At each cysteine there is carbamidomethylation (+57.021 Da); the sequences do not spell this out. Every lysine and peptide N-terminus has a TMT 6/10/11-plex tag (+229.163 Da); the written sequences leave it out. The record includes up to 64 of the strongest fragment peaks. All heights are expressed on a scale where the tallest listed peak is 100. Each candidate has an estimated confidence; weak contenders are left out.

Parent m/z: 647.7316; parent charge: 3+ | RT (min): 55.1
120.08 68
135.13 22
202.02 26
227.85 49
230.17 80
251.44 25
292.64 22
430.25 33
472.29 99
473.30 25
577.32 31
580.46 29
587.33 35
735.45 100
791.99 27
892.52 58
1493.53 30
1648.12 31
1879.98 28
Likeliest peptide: EALIKILDDLSPR
Probability: 0.90
PTMs: only the fixed ones
Elemental formula: C82[13C]8H155N19[15N]2O25
Precursor error: +0.9 ppm
Cleavages seen: 4 of 12
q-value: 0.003
Ions assigned: {"230.17": "whole tag", "430.25": "b2", "472.29": "y4", "587.33": "y5", "735.45": "b9++", "791.99": "b10++"}

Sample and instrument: Organism: Homo sapiens. Conditions of this sample: material: vitreous humor. Enzyme used for proteolysis: trypsin. The mass spectrometer used was Orbitrap Exploris 480, with HCD as the fragmentation method.